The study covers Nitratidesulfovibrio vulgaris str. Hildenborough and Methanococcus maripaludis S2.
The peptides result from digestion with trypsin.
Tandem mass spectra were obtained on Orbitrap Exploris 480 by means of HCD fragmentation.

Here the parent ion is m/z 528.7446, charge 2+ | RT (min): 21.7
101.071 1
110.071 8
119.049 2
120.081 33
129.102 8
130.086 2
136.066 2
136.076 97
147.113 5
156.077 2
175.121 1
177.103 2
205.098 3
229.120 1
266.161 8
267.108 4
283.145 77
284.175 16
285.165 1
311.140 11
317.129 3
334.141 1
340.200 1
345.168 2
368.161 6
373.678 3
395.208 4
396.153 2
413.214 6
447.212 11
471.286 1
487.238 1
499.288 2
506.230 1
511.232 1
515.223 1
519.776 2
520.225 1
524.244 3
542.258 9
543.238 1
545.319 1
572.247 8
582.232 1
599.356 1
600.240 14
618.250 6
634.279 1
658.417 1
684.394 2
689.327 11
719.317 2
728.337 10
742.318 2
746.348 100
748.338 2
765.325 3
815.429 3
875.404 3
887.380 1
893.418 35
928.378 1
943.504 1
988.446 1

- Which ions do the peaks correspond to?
  147.113 is y_1 +K, 284.175 is y_2 +H, 413.214 is y_3 +E, 542.258 is y_4 +E, 689.327 is y_5 +F, 345.168 is y_5++, 746.348 is y_6 +G, 373.678 is y_6++, 893.418 is y_7 +F, 447.212 is y_7++, 311.140 is b_2 +YF, 368.161 is b_3 +G, 129.102 is y_1-H2O, 130.086 is y_1-NH3, 266.161 is y_2-H2O, 395.208 is y_3-H2O, 524.244 is y_4-H2O, 728.337 is y_6-H2O, 875.404 is y_7-H2O, 283.145 is a_2, 520.225 is parent-NH3++, 177.103 is FG-CO internal, 205.098 is FG internal, 267.108 is EH internal, 334.141 is GFE internal, 396.153 is EEH internal, 110.071 is imm(H), 120.081 is imm(F), 136.076 is imm(Y)

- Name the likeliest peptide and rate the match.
  YFGFEEHK - 99%

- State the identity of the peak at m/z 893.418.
  m/z: 893.418 | Ion: y_7 | Description: the last 7 residues (FGFEEHK), charge 1+

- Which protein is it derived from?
  Xanthine/uracil permease family (MMP0689, Q6LZE0, Methanococcus maripaludis), residues 8 to 15.